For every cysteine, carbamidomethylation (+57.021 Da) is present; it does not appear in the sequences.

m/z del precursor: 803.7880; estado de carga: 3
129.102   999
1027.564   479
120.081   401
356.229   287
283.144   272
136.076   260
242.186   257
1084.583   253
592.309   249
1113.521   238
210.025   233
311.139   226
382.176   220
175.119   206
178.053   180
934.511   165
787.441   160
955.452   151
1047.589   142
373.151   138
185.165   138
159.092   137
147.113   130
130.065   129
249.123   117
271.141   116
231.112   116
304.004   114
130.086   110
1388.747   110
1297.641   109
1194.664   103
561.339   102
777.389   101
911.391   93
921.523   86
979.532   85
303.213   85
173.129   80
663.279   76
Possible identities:
1. LKNPDLIQVGHFLFGLANEKR: high
Modifications: none
Monoisotopic mass: 2408.3328 Da
Error: +3.9 ppm
Share of listed intensity explained: 36%
Bond coverage: 10 of 20
Protein match: NACHT, LRR and PYD domains-containing protein 7 (NLRP7, Q8WX94)
Location: 510-530
Measured neutral mass: 2408.342 Da
Order taken from the database: L1-K2, P4-D5, L6-V9, G10-H11, G15-E19
Fragment matches:
129.102   999 ?
1027.564   479 y18²⁺
120.081   401 Imm-F
356.229   287 b3
283.144   272 ?
136.076   260 ?
242.186   257 b2
1084.583   253 y19²⁺
592.309   249 ?
1113.521   238 ?
210.025   233 ?
311.139   226 ?
382.176   220 ?
175.119   206 y1
178.053   180 ?
934.511   165 y8
787.441   160 y7
955.452   151 ?
1047.589   142 y9
373.151   138 ?
185.165   138 ?
159.092   137 ?
147.113   130 ?
130.065   129 ?
249.123   117 ?
271.141   116 ?
231.112   116 ?
304.004   114 ?
130.086   110 ?
1388.747   110 y12
1297.641   109 ?
1194.664   103 y10
561.339   102 ?
777.389   101 ?
911.391   93 ?
921.523   86 y16²⁺
979.532   85 ?
303.213   85 y2
173.129   80 ?
663.279   76 ?

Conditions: The specimen is from Homo sapiens. Sample details: material: oocyte (single cell); time: metaphase II; treatment: in vitro maturation. Proteins were cut into peptides with trypsin. The instrument was Q Exactive HF, and the fragmentation method was HCD.